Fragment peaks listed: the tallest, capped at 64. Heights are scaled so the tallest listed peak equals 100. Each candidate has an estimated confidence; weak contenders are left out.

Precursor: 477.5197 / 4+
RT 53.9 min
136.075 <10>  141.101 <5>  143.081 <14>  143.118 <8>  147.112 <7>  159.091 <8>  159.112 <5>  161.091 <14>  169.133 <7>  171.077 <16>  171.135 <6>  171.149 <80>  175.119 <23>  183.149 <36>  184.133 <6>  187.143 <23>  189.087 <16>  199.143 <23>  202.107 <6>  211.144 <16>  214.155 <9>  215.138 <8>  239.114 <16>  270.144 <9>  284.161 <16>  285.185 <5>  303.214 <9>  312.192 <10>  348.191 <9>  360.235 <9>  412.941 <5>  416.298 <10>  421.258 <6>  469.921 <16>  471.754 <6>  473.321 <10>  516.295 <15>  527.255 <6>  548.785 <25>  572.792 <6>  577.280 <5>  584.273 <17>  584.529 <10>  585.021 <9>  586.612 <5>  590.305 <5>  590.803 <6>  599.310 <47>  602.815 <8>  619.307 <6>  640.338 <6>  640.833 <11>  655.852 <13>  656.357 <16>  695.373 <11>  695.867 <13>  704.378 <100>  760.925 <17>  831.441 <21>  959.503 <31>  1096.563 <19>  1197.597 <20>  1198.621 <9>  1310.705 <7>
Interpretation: VVSTLPITHQD(+57.02)WLRGK
Estimated confidence: medium, 70%
Not ruled out: something else - very low, 30%
Observed mass: 1906.050 Da
Ion assignments: 147.112 -> y1; 159.091 -> immonium W; 161.091 -> int. ST-CO; 171.077 -> int. ST-H2O; 171.149 -> a2; 183.149 -> int. LP-CO; 187.143 -> int. TL-CO; 189.087 -> int. ST; 199.143 -> b2; 211.144 -> int. LP; 215.138 -> int. TL; 239.114 -> int. TH; 312.192 -> int. TLP; 360.235 -> y3; 469.921 -> y11+++; 473.321 -> y4; 548.785 -> y8++; 590.305 -> y9-H2O++; 590.803 -> y9-H2O++ M+1; 599.310 -> y9++; 655.852 -> y10++; 656.357 -> y10++ M+1; 695.373 -> y11-H2O++; 695.867 -> y11-NH3++; 704.378 -> y11++; 760.925 -> y12++; 831.441 -> y6; 959.503 -> y7; 1096.563 -> y8; 1310.705 -> y10

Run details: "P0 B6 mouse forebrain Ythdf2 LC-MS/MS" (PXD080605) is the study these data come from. Origin (species): Mus musculus. Sample details: strain: C57BL/6; material: forebrain; time: postnatal day 0; genotype: wild type; treatment: Ythdf2 antibody pull-down; extract: co-immunoprecipitation, in-gel digest. The peptides result from digestion with trypsin. Fragment spectra were generated by HCD and measured on Q Exactive Plus.